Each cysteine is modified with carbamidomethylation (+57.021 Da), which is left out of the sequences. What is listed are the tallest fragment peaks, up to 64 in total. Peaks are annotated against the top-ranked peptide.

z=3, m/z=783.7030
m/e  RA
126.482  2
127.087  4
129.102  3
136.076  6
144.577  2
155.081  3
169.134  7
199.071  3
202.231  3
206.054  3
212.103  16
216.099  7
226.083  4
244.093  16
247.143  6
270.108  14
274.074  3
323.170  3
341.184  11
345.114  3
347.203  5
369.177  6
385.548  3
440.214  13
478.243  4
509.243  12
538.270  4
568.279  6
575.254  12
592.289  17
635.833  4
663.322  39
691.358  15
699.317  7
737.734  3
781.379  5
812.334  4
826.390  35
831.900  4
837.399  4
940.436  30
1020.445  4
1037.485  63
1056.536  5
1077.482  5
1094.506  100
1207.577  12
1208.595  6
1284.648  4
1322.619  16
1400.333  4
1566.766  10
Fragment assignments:
347.20	y(3) +TAR
478.24	y(4) +M
592.29	y(5) +N
663.32	y(6) +A
826.39	y(7) +Y
940.44	y(8) +N
1037.49	y(9) +P
1094.51	y(10) +G
1207.58	y(11) +L
1322.62	y(12) +D
270.11	b(3) +DGP
369.18	b(4) +V
440.21	b(5) +A
568.28	b(6) +Q
699.32	b(7) +M
575.25	y(5)-NH3
1020.45	y(9)-NH3
1077.48	y(10)-NH3
341.18	a(4)
127.09	int(GP-CO)
155.08	int(GP)
212.10	int(PN)
216.10	int(QD-CO)
244.09	int(QD)
136.08	immonium Y
Likeliest peptide: DGPVAQMTVQDLGPNYANMTAR (prob. 0.99)
Molecular formula: C98H157N29O34S2
Theoretical neutral mass: 2348.0889 Da
Mass error: -0.7 ppm
Explained intensity: 78%
Taxon: Trichoplusia ni
Measured neutral mass: 2348.087 Da
Residues whose order the peaks leave open: D1-P3, T8-Q10, T20-R22

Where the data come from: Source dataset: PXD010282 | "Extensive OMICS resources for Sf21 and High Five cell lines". Organisms in this study: Spodoptera frugiperda and Trichoplusia ni. Recorded for this sample: strain: High Five; material: cells; extract: tryptic peptides, high pH reversed-phase prefractionated; method: MaxQuant Andromeda peak list, HCD FTMS. Proteins were subjected to digestion with trypsin. Fragment m/z values are singly charged equivalents where a charge could be assigned, and as recorded otherwise.